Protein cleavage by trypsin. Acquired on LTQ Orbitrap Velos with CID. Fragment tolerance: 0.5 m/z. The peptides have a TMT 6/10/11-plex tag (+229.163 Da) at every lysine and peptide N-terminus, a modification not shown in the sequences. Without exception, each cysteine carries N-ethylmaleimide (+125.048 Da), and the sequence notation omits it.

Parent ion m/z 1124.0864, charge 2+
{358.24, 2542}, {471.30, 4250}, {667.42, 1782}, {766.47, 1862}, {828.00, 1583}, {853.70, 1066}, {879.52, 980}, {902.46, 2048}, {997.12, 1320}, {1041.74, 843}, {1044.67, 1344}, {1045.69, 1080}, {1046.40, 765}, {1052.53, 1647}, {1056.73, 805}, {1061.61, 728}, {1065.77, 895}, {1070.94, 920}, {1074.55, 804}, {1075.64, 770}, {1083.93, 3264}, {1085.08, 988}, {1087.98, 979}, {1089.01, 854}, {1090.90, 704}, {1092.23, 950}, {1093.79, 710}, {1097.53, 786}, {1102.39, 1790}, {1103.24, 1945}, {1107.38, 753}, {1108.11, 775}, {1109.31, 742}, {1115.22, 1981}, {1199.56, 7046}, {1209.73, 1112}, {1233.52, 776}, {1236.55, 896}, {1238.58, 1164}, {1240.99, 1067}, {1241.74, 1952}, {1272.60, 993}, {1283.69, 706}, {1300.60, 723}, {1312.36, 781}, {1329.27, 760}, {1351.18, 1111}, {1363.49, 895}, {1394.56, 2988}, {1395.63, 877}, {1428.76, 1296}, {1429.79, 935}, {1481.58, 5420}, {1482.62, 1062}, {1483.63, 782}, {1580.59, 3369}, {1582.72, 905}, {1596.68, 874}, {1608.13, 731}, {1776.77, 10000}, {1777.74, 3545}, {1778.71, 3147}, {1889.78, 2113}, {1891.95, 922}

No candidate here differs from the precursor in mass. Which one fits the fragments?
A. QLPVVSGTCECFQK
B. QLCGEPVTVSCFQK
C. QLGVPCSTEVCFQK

A
Count of matched b and y ions: 13 for A, 7 for B and 7 for C.

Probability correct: 0.99
Identified fragments: b1+ or y1-H2O+ at 358.24 | b2+ at 471.30 | b4+ at 667.42 | b5+ at 766.47 | y4+ at 879.52 | precursor-H2O++ at 1115.22 | y6+ at 1236.55 | y8+ at 1394.56 | y8+ isotope at 1395.63 | y9+ at 1481.58 | y9+ isotope at 1482.62 | y10+ at 1580.59 | b11+ at 1596.68 | y12+ at 1776.77 | y12+ isotope at 1777.74 | y13+ at 1889.78